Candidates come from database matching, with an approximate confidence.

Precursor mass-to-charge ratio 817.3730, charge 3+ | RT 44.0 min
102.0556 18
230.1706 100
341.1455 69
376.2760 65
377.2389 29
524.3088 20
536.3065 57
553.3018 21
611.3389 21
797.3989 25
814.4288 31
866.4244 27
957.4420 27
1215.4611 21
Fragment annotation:
imm(E) 102.0556
tag ion 230.1706
internal PGAD 341.1455
y1 376.2760
b1 377.2389
b2 524.3088
y2 536.3065
b3 611.3389
b5 797.3989
b6 957.4420
Candidates, best first: {"[TMT6plex]-FFSEGC[Carbamidomethyl]APGADPTSNM[Oxidation]C[Carbamidomethyl]K[TMT6plex]": 0.50, "[TMT6plex]-FFSEGC[Carbamidomethyl]AP[Oxidation]GADPTSNMC[Carbamidomethyl]K[TMT6plex]": 0.35}
From protein: Serotransferrin (tfa, B8JL43)
Residues: 472-489
Organism: Danio rerio

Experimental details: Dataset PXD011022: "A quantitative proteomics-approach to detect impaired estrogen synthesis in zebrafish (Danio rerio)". The sample material stems from Danio rerio. Experimental condition: material: testis; time: 21 days exposure. The proteins had been digested by trypsin. Data acquired on Q Exactive.